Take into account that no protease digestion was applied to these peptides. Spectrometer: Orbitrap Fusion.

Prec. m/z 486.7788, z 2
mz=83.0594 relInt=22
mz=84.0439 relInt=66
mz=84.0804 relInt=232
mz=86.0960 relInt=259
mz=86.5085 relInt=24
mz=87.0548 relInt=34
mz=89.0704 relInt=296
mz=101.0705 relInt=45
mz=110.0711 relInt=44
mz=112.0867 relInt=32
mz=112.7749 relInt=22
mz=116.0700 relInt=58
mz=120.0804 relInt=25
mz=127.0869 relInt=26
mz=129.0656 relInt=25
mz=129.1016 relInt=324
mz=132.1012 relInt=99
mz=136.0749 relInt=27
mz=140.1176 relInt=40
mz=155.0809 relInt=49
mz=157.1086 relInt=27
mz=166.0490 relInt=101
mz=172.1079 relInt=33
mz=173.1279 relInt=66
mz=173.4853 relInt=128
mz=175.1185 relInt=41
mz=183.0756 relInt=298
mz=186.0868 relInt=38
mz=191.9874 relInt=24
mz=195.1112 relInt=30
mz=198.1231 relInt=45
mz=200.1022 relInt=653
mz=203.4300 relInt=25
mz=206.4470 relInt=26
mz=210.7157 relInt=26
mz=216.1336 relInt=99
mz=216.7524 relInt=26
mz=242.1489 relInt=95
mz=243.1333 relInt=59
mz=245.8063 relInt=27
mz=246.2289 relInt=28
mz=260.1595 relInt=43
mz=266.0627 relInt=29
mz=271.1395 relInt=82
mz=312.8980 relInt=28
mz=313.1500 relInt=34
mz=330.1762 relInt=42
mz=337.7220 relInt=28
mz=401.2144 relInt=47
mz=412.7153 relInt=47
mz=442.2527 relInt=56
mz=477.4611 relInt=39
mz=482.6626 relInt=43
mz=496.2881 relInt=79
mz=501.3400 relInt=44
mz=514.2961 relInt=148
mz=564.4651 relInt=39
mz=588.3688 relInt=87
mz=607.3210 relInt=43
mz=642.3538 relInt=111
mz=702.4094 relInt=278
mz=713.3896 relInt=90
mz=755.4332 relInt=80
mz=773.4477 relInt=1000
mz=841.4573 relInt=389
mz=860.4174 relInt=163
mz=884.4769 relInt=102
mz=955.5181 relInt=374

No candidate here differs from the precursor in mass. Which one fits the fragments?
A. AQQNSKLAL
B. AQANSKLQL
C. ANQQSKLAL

Choice B (AQANSKLQL). b and y ions with a match: 4 for A, 10 for B and 3 for C.

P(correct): 99%
Peak identities:
- 132.1012: y1 +L
- 260.1595: y2 +Q
- 501.3400: y4 +KL
- 588.3688: y5 +S
- 702.4094: y6 +N
- 773.4477: y7 +A
- 200.1022: b2 +AQ
- 271.1395: b3 +A
- 713.3896: b7
- 841.4573: b8 +Q
- 242.1489: y2-H2O
- 243.1333: y2-NH3
- 755.4332: y7-H2O
- 884.4769: y8-NH3
- 442.2527: y8-H2O^2
- 183.0756: b2-NH3
- 412.7153: b8-NH3^2
- 172.1079: a2
- 186.0868: AN internal
- 198.1231: SK-H2O internal
- 216.1336: SK internal
- 330.1762: NSK internal
- 401.2144: ANSK internal
- 84.0439: Imm-Q-NH3
- 84.0804: Imm-K-NH3
- 86.0960: Imm-L/I
- 87.0548: Imm-N
- 101.0705: Imm-Q